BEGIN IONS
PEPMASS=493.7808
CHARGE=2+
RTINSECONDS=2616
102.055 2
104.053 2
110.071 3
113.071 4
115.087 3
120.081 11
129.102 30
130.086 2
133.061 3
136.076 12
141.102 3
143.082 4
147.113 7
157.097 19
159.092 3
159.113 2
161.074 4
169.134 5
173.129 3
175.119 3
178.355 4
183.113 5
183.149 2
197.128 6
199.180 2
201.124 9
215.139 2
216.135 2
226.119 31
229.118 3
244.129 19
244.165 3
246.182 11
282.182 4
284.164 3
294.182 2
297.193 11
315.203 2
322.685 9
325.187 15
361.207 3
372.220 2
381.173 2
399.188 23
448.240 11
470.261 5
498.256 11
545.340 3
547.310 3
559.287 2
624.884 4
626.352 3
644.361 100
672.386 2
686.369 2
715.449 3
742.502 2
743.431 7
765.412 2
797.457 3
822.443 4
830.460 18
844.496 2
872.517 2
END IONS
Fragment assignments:
- y1 +K, 147.113
- y2 +V, 246.182
- y3 +D, 361.207
- y4 +S, 448.240
- y5 +V, 547.310
- y6 +P, 644.361
- y6²⁺, 322.685
- y7 +V, 743.431
- y7²⁺, 372.220
- y8 +S, 830.460
- b1 +[Carbamyl]-L, 157.097
- b2 +S, 244.129
- b6, 626.352
- y1-NH3, 130.086
- b2-H2O, 226.119
- b3-H2O, 325.187
- b8-H2O, 822.443
- a1, 129.102
- a2, 216.135
- a3, 315.203
- internal VP-CO, 169.134
- internal VP, 197.128
- internal PVSD, 399.188
- internal PVSDV, 498.256
Hits:
#1 [Carbamyl]-LSVPVSDVK (more likely than not)

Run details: The sample was taken from Arabidopsis thaliana. Conditions of this sample: material: whole seedlings; time: 11 days old. The digestion used trypsin. Acquisition: HCD on Orbitrap Fusion Lumos.